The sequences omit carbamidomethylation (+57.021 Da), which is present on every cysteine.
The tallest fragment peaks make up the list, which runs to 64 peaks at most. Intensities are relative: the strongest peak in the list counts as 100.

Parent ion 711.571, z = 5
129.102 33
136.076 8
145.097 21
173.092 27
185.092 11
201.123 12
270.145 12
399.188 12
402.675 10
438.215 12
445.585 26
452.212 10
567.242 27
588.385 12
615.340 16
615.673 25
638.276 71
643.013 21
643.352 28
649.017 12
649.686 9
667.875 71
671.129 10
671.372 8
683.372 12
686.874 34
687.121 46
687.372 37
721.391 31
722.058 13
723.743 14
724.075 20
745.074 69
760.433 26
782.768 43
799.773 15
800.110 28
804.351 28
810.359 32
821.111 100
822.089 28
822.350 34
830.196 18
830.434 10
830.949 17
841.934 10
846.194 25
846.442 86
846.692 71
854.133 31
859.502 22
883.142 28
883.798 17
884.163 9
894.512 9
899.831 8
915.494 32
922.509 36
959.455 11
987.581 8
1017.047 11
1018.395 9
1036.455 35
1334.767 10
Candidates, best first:
1) ATPPQEDAPSVDIANIRM[Oxidation]PSLPSYKVGDKIATR (90%)
Backbone bonds with an ion: 15 of 32
Order not fixed by the main ion series: A1-T2, P4-A8, I16-L21, P22-Y24, G27-D28, K29-R33
Fragment assignments: y5 588.385 | y7 760.433 | y8 859.502 | y9 987.581 | y12++ 667.875 | y12+++ 445.585 | y18+++ 683.372 | y19+++ 721.391 | y20+++ 745.074 | y21+++ 782.768 | y22+++ 821.111 | y23+++ 854.133 | y24+++ 883.142 | y25+++ 915.494 | b2 173.092 | b3 270.145 | b8 810.359 | a2 145.097 | internal PSVD 399.188 | internal PPQE 452.212 | internal PPQED 567.242 | internal PPQEDA 638.276 | Imm-Y 136.076

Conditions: This one is from Homo sapiens. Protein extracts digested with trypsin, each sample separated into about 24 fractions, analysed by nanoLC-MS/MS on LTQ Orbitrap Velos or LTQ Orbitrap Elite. Frag. method: HCD.